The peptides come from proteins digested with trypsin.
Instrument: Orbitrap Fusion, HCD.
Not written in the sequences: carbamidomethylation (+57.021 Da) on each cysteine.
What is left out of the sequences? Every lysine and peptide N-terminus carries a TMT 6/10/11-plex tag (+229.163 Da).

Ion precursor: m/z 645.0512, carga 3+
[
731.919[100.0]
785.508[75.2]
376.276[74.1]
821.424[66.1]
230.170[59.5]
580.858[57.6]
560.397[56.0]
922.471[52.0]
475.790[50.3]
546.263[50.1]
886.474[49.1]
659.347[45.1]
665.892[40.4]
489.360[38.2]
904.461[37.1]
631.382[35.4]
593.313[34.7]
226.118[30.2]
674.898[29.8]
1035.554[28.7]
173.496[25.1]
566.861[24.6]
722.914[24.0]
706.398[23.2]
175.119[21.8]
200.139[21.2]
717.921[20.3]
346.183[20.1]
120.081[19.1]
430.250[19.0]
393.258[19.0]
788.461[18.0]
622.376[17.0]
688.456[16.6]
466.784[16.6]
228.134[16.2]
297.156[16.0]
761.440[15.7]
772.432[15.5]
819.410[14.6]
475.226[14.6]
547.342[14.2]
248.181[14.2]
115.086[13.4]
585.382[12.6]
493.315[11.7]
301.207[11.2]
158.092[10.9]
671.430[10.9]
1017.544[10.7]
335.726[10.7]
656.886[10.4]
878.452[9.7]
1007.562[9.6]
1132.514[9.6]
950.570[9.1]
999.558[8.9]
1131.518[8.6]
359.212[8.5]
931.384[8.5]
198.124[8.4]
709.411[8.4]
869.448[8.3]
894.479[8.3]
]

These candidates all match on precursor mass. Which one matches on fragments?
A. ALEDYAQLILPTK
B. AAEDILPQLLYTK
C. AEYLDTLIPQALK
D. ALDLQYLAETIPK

C, i.e. AEYLDTLIPQALK. Totals of matched b and y ions: 3 for A, 2 for B, 13 for C and 2 for D.

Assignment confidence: 99%
Identified fragments: 230.170 = cleaved tag; 297.156 = internal-PQA; 301.207 = b1; 376.276 = y1; 393.258 = y5++; 430.250 = b2; 489.360 = y2; 560.397 = y3; 593.313 = b3; 671.430 = y4-NH3; 688.456 = y4; 706.398 = b4; 785.508 = y5; 821.424 = b5; 894.479 = a6; 904.461 = b6-H2O; 922.471 = b6; 1007.562 = a7; 1017.544 = b7-H2O; 1035.554 = b7
Likely co-fragmented peptide: EKFSPLTSNLINLLAENGR/4 at m/z 644.37, with 175.119 = y1; 346.183 = y3; 475.226 = y4; 546.263 = y5; 659.347 = y6; 772.432 = y7; 886.474 = y8; 950.570 = b4; 999.558 = y9